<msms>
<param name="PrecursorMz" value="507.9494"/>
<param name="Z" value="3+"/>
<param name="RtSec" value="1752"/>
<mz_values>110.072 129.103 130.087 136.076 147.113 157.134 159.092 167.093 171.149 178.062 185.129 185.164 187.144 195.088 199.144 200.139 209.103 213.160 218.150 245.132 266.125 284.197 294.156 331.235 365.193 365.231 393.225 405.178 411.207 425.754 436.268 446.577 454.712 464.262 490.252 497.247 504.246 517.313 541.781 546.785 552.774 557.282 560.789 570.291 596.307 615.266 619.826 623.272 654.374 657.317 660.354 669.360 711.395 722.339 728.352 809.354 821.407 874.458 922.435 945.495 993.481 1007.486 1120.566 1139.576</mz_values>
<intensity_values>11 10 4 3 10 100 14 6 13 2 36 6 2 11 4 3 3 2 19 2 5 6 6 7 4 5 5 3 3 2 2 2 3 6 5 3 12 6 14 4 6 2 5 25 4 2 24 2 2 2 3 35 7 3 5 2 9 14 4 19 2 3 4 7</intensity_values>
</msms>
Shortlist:
#1 AIVVGHAYGHWIAK	99%
Modifications: none
Chemical formula: C73H108N20O16
Theoretical neutral mass: 1520.8252 Da
Error: +0.8 ppm
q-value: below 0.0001
Organism: Photorhabdus laumondii
Peaks accounted for: a2+ = 157.134, b2+ = 185.129, y12++ = 669.360, y10++ = 570.291, y11++ = 619.826, y8+ = 945.495, y2+ = 218.150, W immonium = 159.092, y7+ = 874.458, y9++ = 541.781, int VV-CO = 171.149, H immonium = 110.072, int GH = 195.088, y1+ = 147.113, y1-H2O+ = 129.103, y6+ = 711.395, y10+ = 1139.576, y3+ = 331.235, int GH-CO = 167.093, b3+ = 284.197, int VGH = 294.156, y4+ = 517.313, int IV-CO = 185.164, int GHA = 266.125, int VVGH = 393.225, y1-NH3+ = 130.087, b11++ = 596.307, int VGHA = 365.193, int VV = 199.144, int HA = 209.103, y2-H2O+ = 200.139, Y immonium = 136.076, y5+ = 654.374, y12+++ = 446.577, int IV = 213.160

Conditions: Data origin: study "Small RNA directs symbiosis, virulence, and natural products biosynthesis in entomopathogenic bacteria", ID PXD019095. The sample under study is from Photorhabdus laumondii. Protein cleavage by trypsin. Mass spectrometer used: Q Exactive.